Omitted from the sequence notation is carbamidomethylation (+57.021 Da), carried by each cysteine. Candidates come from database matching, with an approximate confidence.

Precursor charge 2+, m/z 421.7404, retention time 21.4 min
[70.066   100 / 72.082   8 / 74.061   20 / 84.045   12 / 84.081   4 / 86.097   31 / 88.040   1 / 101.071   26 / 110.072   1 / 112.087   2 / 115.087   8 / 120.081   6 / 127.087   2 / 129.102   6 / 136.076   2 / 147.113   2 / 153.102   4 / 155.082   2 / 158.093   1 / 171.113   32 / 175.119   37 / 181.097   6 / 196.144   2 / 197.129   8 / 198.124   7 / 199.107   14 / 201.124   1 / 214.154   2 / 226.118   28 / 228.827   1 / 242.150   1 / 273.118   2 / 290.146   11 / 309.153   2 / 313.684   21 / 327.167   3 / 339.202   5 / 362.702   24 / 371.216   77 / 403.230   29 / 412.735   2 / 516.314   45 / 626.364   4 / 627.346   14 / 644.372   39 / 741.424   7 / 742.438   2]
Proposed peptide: TPQILDR (prob. 99%)
Elemental formula: C36H63N11O12 | Theoretical neutral mass: 841.4658 Da | Mass error: +0.6 ppm | Matched intensity: 91% | Bonds covered: 6 of 6 | Species: Caulobacter vibrioides | Order taken from the database: none
Fragment ions:
| m/z | ion |
|---|---|
| 70.066 | imm(P) |
| 371.216 | y6(2+) |
| 516.314 | y4 |
| 644.372 | y5 |
| 175.119 | y1 |
| 171.113 | a2 |
| 86.097 | imm(L/I) |
| 403.230 | y3 |
| 226.118 | int PQ |
| 101.071 | imm(Q) |
| 362.702 | y6-17(2+) |
| 313.684 | y5-18(2+) |
| 74.061 | a1 |
| 627.346 | y5-17 |
| 199.107 | b2 |
| 84.045 | imm(Q-17) |
| 290.146 | y2 |
| 741.424 | y6 |
| 198.124 | int PQ-28 |
| 181.097 | b2-18 |
| 339.202 | int PQI |
| 626.364 | y5-18 |
| 327.167 | b3 |
| 412.735 | precursor-18(2+) |
| 112.087 | imm(R-17) |
| 273.118 | y2-17 |
| 214.154 | int QI-28 |
| 309.153 | b3-18 |
| 158.093 | y1-17 |
| 242.150 | int QI |
| 88.040 | imm(D) |

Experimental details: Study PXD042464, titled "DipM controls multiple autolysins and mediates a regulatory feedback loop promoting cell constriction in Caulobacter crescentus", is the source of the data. The sample analysed here came from Caulobacter vibrioides. The study maps protein interaction partners of the cell-division regulator DipM and its autolysin targets in Caulobacter crescentus by crosslinking co-immunoprecipitation and mass spectrometry. These runs belong to the SdpA-FLAG bait experiment, in which the FLAG-tagged lytic transglycosylase SdpA is compared with an untagged SdpA control strain. Conditions of this sample: strain: NA1000 derivative; material: cells; extract: anti-FLAG co-immunoprecipitation after formaldehyde crosslinking. Digestion protease: trypsin. Spectra were acquired by HCD fragmentation; the instrument was Q Exactive Plus.